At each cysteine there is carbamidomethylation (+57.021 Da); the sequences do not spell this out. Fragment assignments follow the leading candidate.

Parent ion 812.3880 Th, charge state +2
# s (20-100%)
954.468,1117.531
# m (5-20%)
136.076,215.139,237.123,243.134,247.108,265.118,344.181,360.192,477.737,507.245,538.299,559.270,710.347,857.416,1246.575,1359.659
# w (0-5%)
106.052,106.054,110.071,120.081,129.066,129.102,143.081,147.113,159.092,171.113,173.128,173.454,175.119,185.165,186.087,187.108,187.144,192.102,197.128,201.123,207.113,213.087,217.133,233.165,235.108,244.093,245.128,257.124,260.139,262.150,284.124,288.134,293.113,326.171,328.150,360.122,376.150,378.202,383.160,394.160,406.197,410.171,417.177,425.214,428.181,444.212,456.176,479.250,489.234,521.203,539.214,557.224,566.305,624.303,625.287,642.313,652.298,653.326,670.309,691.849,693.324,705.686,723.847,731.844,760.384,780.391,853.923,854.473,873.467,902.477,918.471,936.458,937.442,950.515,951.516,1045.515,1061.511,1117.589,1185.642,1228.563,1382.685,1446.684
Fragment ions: y8 = 954.47, y9 = 1117.53, y10 = 1246.58, imm Y = 136.08, b2 = 265.12, b3-H2O = 360.19, b2-H2O = 247.11, b4 = 507.25, IE internal = 243.13, y4 = 538.30, a2 = 237.12, TI internal = 215.14, y7 = 857.42, y8(2+) = 477.74, y11 = 1359.66, y6 = 710.35, TIE internal = 344.18, y9(2+) = 559.27, y1 = 175.12, a4 = 479.25, TI-CO internal = 187.14, imm F = 120.08, IEY internal = 406.20, EY internal = 293.11, b4-H2O = 489.23, y10-H2O = 1228.56, b3 = 378.20, b5-H2O = 652.30, y3 = 425.21, PFGD internal = 417.18, a5 = 642.31, y8-NH3 = 937.44, TI-H2O internal = 197.13, y8-H2O = 936.46, y5 = 653.33, b5 = 670.31, y6-NH3 = 693.32, y2 = 262.15, y2-NH3 = 245.13, TIE-H2O internal = 326.17
Suggested sequence: YTIEYPFGDIYSR
Estimated confidence: very strong
Other contenders: none found
Explained intensity: 75% | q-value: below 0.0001 | Protein: 4-carboxymuconolactone decarboxylase (SMUL_1023, A0AA86AL85) | Protein positions: 38-50 | Taxon: Sulfurospirillum multivorans | Residues the ladder does not order: Y1-T2

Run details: The study covers Sulfurospirillum multivorans and Sulfurospirillum cavolei NBRC 109482. Sample details: material: cells; extract: crude extract, short SDS gel cleanup. Cleaved with trypsin. Instrument: Orbitrap Fusion (fragmentation by HCD).